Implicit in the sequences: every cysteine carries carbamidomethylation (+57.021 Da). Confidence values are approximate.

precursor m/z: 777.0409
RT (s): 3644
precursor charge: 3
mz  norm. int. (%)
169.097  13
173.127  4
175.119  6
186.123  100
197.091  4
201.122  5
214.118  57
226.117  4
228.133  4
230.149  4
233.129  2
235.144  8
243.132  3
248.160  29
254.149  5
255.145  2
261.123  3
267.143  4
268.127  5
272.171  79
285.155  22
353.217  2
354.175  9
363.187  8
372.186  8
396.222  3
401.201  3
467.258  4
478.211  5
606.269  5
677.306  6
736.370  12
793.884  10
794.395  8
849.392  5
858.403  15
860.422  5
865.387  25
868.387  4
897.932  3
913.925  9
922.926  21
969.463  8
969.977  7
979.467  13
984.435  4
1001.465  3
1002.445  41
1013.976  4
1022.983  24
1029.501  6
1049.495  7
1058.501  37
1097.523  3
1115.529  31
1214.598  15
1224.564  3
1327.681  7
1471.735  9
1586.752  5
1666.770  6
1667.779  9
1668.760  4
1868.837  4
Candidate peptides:
1. NVASLEEDGSLVIHSTAQDDTK (confidence 99%)
Molecular formula: C96H157N27O40; Calculated mass: 2328.1081 Da; Error: -3.1 ppm; Backbone bonds with an ion: 14 of 21; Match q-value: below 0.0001; From protein: Lipocalin/cytosolic fatty-acid binding domain-containing protein (103316662, A0A7M7QQ99); Residues: 84-105
Fragment assignments: 186.123 is a2+ | 214.118 is b2+ | 1058.501 is y20++ | 248.160 is y2+ | 865.387 is y8+ | 1022.983 is y19++ | 285.155 is b3+ | 922.926 is y17++ | 858.403 is y16++ | 979.467 is y18++ | 736.370 is y14++ | 793.884 is y15++ | 913.925 is y17-H2O++ | 354.175 is b4-H2O+ | 1471.735 is y14+ | 363.187 is y3+ | 372.186 is b4+ | 1049.495 is y20-H2O++ | 1327.681 is b13+ | 677.306 is y6+ | 201.122 is SL internal | 268.127 is b3-NH3+ | 606.269 is y5+ | 849.392 is y16-H2O++ | 478.211 is y4+ | 1586.752 is y15+ | 173.127 is SL-CO internal | 230.149 is y2-H2O+ | 1013.976 is y19-H2O++ | 467.258 is b5-H2O+ | 267.143 is b3-H2O+ | 197.091 is b2-NH3+ | 243.132 is LE internal | 401.201 is ASLE internal

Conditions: Sample from Nasonia vitripennis. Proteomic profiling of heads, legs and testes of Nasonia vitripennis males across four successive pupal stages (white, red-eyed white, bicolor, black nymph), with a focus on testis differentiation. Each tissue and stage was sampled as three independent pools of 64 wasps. Proteolytic enzyme: trypsin. Instrument | Q Exactive HF.